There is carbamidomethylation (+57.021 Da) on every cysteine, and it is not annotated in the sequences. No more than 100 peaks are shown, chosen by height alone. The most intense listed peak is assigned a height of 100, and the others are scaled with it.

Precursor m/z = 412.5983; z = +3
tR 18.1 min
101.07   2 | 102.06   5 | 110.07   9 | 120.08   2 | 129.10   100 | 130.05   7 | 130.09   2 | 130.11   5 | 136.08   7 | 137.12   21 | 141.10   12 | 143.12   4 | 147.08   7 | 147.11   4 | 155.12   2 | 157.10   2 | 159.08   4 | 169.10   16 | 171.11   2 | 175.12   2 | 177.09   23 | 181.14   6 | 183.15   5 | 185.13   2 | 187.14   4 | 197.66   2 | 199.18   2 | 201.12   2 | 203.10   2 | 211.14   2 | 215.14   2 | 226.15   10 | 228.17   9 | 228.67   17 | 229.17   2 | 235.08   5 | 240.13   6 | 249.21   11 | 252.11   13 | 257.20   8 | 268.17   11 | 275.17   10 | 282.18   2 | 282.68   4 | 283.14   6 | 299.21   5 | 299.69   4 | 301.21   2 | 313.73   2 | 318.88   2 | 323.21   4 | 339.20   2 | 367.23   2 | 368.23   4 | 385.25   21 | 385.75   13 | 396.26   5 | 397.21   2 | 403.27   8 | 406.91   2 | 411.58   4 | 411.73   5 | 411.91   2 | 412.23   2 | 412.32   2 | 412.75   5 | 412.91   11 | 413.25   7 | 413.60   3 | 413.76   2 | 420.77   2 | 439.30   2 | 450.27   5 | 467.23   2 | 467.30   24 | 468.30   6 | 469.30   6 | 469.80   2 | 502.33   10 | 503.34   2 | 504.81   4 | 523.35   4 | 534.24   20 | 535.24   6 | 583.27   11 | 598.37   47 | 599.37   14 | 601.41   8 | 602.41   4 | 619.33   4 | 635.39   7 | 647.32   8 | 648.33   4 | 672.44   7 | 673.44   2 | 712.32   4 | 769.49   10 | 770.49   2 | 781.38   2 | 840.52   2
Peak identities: b5 at 467.30, y7++ at 385.25, y7++ isotope at 385.75, b3-H2O++ at 141.10, int VAP at 268.17, y2 at 275.17, y7 at 769.49, y4 at 502.33, b2 at 228.17, y3 at 403.27, y5 at 601.41, y6 at 672.44, y1 at 147.08, y1-NH3 at 130.05, b7 at 635.39, y9++ at 469.30, b5 isotope at 468.30, int APA at 240.13, b3 at 299.21, b5-NH3 at 450.27, b4 at 396.26, y10++ at 504.81, b6++ at 282.68, y5 isotope at 602.41, int VAPA at 339.20, y5++ at 301.21, immonium Q at 101.07, y4 isotope at 503.34, a5 at 439.30, b3-NH3 at 282.18, y8++ at 420.77, int PAVV at 367.23, b2 isotope at 229.17, y7 isotope at 770.49, b2-NH3 at 211.14, y9++ isotope at 469.80, y8 at 840.52, y6 isotope at 673.44
Proposed sequence: KVAPAPAVVKKQ (almost certain, 99%)
Modified residues: none
Protein's organism: Homo sapiens
Order not shown by the fragments: K1-V2

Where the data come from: This sample is of Homo sapiens origin. Recorded for this sample: material: cell lysate; method: SILAC, Q Exactive; silac pair: MCF-10A vs MCF-7. Fragmentation technique: HCD.